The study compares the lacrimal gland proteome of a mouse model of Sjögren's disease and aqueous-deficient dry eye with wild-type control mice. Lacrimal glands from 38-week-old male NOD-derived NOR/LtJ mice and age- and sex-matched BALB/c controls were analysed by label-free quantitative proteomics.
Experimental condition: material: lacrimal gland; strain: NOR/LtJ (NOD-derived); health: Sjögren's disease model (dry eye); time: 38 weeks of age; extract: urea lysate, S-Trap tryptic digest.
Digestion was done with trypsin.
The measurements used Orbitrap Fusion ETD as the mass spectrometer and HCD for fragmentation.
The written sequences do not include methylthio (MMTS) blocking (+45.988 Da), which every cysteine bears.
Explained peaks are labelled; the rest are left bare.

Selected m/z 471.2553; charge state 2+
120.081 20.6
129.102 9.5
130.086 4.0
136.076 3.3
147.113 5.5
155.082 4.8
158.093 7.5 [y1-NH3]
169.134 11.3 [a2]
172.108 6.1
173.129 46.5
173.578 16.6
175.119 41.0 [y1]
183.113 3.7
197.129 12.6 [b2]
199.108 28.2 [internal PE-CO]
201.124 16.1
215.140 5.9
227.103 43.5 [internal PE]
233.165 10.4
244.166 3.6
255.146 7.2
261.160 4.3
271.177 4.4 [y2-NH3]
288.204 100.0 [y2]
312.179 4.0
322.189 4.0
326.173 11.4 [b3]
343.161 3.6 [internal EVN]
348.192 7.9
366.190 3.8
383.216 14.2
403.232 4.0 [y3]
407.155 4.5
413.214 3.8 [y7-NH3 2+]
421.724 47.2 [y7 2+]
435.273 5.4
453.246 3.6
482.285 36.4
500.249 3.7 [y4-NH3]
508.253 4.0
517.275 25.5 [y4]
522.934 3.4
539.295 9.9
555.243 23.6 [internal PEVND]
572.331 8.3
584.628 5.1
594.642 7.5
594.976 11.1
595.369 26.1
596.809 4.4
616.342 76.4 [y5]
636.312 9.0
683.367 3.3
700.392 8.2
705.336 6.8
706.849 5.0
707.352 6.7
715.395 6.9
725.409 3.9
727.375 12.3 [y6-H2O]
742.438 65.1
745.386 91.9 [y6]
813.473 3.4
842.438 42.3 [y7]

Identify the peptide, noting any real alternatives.
VPEVNDLR
ID confidence: 99%

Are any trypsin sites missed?
Zero missed sites.

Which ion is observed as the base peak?
The peak at m/z 288.204 is y2: the last 2 residues (LR), charge 1+.

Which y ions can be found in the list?
y1, y2, y3, y4, y5, y6 and y7.